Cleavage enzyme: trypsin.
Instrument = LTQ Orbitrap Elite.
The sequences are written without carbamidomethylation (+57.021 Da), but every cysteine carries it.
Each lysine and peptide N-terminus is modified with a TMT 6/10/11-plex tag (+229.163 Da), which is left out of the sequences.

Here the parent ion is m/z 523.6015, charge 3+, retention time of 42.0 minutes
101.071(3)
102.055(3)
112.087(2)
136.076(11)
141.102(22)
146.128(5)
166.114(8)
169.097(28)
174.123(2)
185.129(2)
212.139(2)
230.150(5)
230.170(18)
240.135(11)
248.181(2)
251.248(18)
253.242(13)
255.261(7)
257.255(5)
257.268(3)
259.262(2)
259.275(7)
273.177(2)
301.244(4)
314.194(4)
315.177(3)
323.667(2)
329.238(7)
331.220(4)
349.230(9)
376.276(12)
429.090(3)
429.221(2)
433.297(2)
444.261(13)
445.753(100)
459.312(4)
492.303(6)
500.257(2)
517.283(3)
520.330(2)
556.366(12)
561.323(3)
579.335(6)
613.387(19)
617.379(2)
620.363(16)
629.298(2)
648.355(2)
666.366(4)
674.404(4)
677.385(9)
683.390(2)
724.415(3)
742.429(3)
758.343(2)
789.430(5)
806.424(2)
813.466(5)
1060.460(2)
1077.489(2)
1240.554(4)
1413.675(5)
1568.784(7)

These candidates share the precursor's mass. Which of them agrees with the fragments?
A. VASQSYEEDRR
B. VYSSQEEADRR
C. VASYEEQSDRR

It's B: VYSSQEEADRR.

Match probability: 99%
Peaks accounted for:
cleaved tag: 230.170
imm Y: 136.076
y2++: 166.114
b1: 329.238
p: 1568.784
b2: 492.303
b3: 579.335
a1: 301.244
y2: 331.220
b4: 666.366
y10: 1240.554
y2-NH3: 314.194
imm E: 102.055
y4: 517.283
imm Q: 101.071
b3-H2O: 561.323
y9: 1077.489
y6-NH3: 758.343
imm R-NH3: 112.087
b4-H2O: 648.355
y3-NH3: 429.221
y9-NH3: 1060.460
y5-NH3: 629.298
y5++: 323.667
y4-NH3: 500.257